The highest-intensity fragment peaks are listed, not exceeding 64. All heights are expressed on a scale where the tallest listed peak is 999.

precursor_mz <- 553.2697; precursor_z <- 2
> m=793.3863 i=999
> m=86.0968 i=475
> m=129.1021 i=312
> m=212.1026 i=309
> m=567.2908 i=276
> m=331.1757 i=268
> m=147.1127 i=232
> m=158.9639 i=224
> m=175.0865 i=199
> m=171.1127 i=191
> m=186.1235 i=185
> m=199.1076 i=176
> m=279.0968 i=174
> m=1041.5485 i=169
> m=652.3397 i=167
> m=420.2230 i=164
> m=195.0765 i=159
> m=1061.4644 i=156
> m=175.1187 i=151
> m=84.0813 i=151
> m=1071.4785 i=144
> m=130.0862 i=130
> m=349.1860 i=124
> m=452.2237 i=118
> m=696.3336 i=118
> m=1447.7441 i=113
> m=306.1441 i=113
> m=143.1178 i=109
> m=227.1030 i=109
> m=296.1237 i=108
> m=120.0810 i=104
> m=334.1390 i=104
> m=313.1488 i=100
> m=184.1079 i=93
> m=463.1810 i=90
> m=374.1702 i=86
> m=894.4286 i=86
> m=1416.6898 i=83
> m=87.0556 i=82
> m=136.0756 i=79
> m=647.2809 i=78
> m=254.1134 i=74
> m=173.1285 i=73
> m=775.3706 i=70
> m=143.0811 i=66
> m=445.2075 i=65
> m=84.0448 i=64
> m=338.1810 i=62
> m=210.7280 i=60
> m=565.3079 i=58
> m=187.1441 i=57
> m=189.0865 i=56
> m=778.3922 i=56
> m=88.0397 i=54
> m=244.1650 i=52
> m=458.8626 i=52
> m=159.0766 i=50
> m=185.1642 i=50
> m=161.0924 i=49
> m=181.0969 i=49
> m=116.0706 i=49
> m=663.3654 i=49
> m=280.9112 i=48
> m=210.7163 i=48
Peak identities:
y1 +K	147.1127
y2 +W(+15.99)	349.1860
y3 +A	420.2230
y4 +F	567.2908
y5 +E	696.3336
y6 +P	793.3863
y7 +T	894.4286
b2 +NP	212.1026
b3 +T	313.1488
y1-H2O	129.1021
y1-NH3	130.0862
y2-H2O	331.1757
y6-H2O	775.3706
b2-NH3	195.0765
b3-NH3	296.1237
a1	87.0556
a2	184.1079
internal PEF	374.1702
internal PEFA	445.2075
internal PEFAW(+15.99)	647.2809
imm(E-H2O)	84.0448
imm(K-NH3)	84.0813
imm(F)	120.0810
Hits:
  NPTPEFAW(+15.99)K | strong, 90%
Mass error: +0.8 ppm
Cleavages seen: 7 of 8
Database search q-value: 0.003
Protein match: Protoheme IX farnesyltransferase (ctaB-1, A0A060HMV6)
Location: 275-283
Neutral mass: 1104.525 Da
Stretches of unproven order: N1-P2

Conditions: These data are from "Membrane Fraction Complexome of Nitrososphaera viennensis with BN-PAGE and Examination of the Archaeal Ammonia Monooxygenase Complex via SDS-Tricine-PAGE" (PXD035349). Sample from Nitrososphaera viennensis EN76. Recorded for this sample: strain: EN76; material: membrane fraction; medium: freshwater medium with ammonium chloride and pyruvate; setting: continuous bioreactor culture; extract: n-dodecyl-beta-D-maltoside solubilised membrane proteins, gel bands. Digest: trypsin. Analysis was carried out on Q Exactive HF. Multiply charged fragments may be listed at their singly charged m/z, since the data were charge-deconvoluted.